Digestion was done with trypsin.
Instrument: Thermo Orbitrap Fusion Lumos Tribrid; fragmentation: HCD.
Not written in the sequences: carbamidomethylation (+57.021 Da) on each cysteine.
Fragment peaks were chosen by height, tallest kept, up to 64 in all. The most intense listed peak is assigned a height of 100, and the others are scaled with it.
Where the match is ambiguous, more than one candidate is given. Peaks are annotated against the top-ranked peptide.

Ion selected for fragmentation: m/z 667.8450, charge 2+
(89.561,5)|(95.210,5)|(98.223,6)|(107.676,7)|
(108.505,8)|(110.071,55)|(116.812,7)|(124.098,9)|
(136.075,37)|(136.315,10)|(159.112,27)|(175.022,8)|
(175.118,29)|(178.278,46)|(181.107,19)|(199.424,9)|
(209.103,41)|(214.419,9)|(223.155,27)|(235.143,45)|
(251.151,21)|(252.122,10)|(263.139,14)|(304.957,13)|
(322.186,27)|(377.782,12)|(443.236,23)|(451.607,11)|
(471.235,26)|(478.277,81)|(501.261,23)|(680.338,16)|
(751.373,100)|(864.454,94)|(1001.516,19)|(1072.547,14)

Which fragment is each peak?
- 175.118: y1+ +R
- 478.277: y4+ +FGV
- 680.338: y6+ +SD
- 751.373: y7+ +A
- 864.454: y8+ +L
- 1001.516: y9+ +H
- 501.261: y9++
- 1072.547: y10+ +A
- 263.139: b2+ +YV
- 471.235: b4+ +AH
- 235.143: a2+
- 181.107: int(AH-CO)
- 209.103: int(AH)
- 223.155: int(HL-CO)
- 251.151: int(HL)
- 322.186: int(AHL)
- 110.071: imm(H)
- 136.075: imm(Y)

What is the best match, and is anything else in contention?
YVAHLASDFGVR 0.99

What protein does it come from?
Plasminogen activator inhibitor 1 (SERPINE1, P05121), residues 30 to 41.